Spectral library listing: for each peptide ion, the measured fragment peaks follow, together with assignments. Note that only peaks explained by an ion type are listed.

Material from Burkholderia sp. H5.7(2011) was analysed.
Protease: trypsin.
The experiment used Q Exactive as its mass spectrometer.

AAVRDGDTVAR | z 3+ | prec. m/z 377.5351
> 115.0869 , 69 (a2)
> 143.0814 , 24 (b2)
> 158.0935 , 14 (y1-NH3)
> 175.1192 , 53 (y1)
> 229.1297 , 7 (y2-NH3)
> 242.1484 , 6 (b3)
> 246.1567 , 42 (y2)
> 345.2269 , 24 (y3)
> 445.2262 , 16 (y8++)
> 446.2711 , 35 (y4)
> 485.7569 , 16 (y9-H2O++)
> 494.7625 , 100 (y9++)
> 521.2745 , 19 (y10-H2O++)
> 530.2812 , 82 (y10++)
> 618.3233 , 5 (y6)
> 685.3235 , 22 (b7)
> 733.3405 , 6 (y7)
Confidence: 0.99

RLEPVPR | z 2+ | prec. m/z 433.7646
> 70.0659 , 71 (imm. P)
> 72.0816 , 20 (imm. V)
> 84.0450 , 3 (imm. E-H2O)
> 86.0971 , 41 (imm. L/I)
> 112.0874 , 22 (imm. R-NH3)
> 157.1090 , 17 (y1-H2O)
> 158.0920 , 10 (y1-NH3)
> 175.1194 , 49 (y1)
> 253.1637 , 3 (b2-NH3)
> 255.1453 , 53 (y2-NH3)
> 270.1935 , 2 (b2)
> 272.1720 , 26 (y2)
> 340.1871 , 7 (internal LEP)
> 354.2126 , 2 (y3-NH3)
> 371.2414 , 11 (y3)
> 382.2084 , 7 (b3-NH3)
> 399.2347 , 45 (b3)
> 424.7586 , 6 (precursor-H2O++)
> 425.2516 , 100 (precursor-NH3++)
> 468.2934 , 69 (y4)
> 496.2866 , 7 (b4)
> 567.3630 , 32 (a5)
> 578.3292 , 9 (b5-NH3)
> 595.3580 , 60 (b5)
> 597.3375 , 18 (y5)
> 692.4096 , 7 (b6)
> 710.4201 , 28 (y6)
Confidence: 0.99

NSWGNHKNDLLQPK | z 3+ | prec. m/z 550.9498
> 129.1022 , 67 (y1-H2O)
> 130.0867 , 4 (y1-NH3)
> 147.1126 , 19 (y1)
> 159.0919 , 22 (imm. W)
> 174.0876 , 13 (a2)
> 202.0827 , 4 (b2)
> 226.1549 , 16 (y2-H2O)
> 244.1653 , 100 (y2)
> 354.2141 , 4 (y3-H2O)
> 355.1986 , 6 (y3-NH3)
> 598.3823 , 7 (y5)
> 623.8294 , 5 (y11-NH3++)
> 632.3412 , 20 (y11++)
> 713.4109 , 18 (y6)
> 725.3768 , 13 (y12++)
> 768.8842 , 5 (y13++)
> 827.4643 , 6 (y7)
Confidence: 0.99

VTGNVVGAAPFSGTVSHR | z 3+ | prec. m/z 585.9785
> 173.1288 , 72 (a2)
> 175.1194 , 48 (y1)
> 183.1132 , 25 (b2-H2O)
> 200.1034 , 30 (internal GAA)
> 201.1238 , 54 (b2)
> 228.1349 , 55 (internal VGA)
> 240.1340 , 18 (b3-H2O)
> 271.1407 , 40 (internal GNV)
> 273.1193 , 43 (internal TGN)
> 299.1723 , 25 (internal VGAA)
> 344.1929 , 27 (a4)
> 372.1882 , 54 (b4)
> 399.2070 , 31 (y3)
> 443.2629 , 17 (a5)
> 454.2321 , 21 (b5-NH3)
> 471.2565 , 27 (b5)
> 494.2550 , 64 (y9++)
> 498.2777 , 26 (y4)
> 599.3248 , 17 (y5)
> 656.3499 , 50 (y6)
> 743.3806 , 91 (y7)
> 890.4512 , 34 (y8)
> 987.5022 , 100 (y9)
> 1186.5996 , 17 (y12)
Confidence: 0.99

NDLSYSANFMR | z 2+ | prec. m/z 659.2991
> 120.0809 , 23 (imm. F)
> 136.0757 , 38 (imm. Y)
> 158.0925 , 4 (y1-NH3)
> 173.1283 , 5 (internal LS-CO)
> 175.1187 , 19 (y1)
> 201.1232 , 12 (internal LS)
> 202.0823 , 18 (a2)
> 212.0669 , 4 (b2-H2O)
> 230.0768 , 63 (b2)
> 298.1399 , 9 (internal DLS-H2O)
> 316.1522 , 3 (internal DLS)
> 325.1504 , 4 (b3-H2O)
> 326.1347 , 10 (b3-NH3)
> 343.1611 , 31 (b3)
> 412.1815 , 5 (b4-H2O)
> 413.1660 , 4 (b4-NH3)
> 430.1929 , 3 (b4)
> 453.2267 , 8 (y3)
> 567.2675 , 8 (y4)
> 621.2842 , 3 (y5-NH3)
> 638.3031 , 15 (y5)
> 725.3383 , 51 (y6)
> 888.4020 , 56 (y7)
> 957.4229 , 3 (y8-H2O)
> 958.4124 , 3 (y8-NH3)
> 975.4355 , 100 (y8)
> 1088.5227 , 23 (y9)
Confidence: 0.99